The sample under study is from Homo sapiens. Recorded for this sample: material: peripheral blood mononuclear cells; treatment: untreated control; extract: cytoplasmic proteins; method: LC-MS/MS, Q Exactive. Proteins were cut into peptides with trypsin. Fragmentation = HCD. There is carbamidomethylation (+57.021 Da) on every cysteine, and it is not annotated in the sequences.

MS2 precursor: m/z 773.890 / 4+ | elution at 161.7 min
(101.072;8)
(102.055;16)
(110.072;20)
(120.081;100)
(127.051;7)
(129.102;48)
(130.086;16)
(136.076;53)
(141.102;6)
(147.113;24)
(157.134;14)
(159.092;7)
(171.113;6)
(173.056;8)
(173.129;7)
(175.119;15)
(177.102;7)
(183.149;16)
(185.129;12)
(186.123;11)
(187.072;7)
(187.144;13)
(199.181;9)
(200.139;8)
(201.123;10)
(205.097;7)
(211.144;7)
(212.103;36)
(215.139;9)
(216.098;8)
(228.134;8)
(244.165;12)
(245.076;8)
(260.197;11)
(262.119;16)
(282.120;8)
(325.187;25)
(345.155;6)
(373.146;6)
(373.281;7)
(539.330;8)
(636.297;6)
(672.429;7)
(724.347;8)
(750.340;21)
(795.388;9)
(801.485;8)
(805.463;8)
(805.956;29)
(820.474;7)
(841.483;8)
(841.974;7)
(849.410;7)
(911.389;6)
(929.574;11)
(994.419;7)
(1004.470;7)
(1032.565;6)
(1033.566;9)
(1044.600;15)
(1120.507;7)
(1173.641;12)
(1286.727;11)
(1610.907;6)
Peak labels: y1 +K 147.113, y2 +L 260.197, y3 +L 373.281, y3(2+) 187.144, y6 +GLE 672.429, y7 +E 801.485, y8 +K 929.574, y9 +N(deam) 1044.600, y10 +E 1173.641, y11 +L 1286.727, y14 +PNI 1610.907, y14(2+) 805.956, y15(2+) +A 841.483, b6 636.297, b7 +N 750.340, b8 +V 849.410, y1-18 129.102, y1-17 130.086, GL internal 171.113, GD internal 173.056, GF-28 internal 177.102, GK internal 186.123, DA internal 187.072, NI-28 internal 200.139, GF internal 205.097, PN internal 212.103, TN internal 216.098, NI internal 228.134, DE internal 245.076, GGF internal 262.119, PNI internal 325.187, imm. E 102.055, imm. F 120.081, imm. Y 136.076
Interpretation: YGKDATNVGDEGGFAPNILEN(deam)KEGLELLK
Conf.: 99%
Monoisotopic mass: 3091.5350 Da
Matched intensity: 68%
Cleavages seen: 14 of 28
Protein match: Alpha-enolase (ENO1, P06733)
Protein positions: 200-228
Measured neutral mass: 3091.531 Da
Order taken from the database: Y1-T6, G9-F14, P16-I18, G24-E26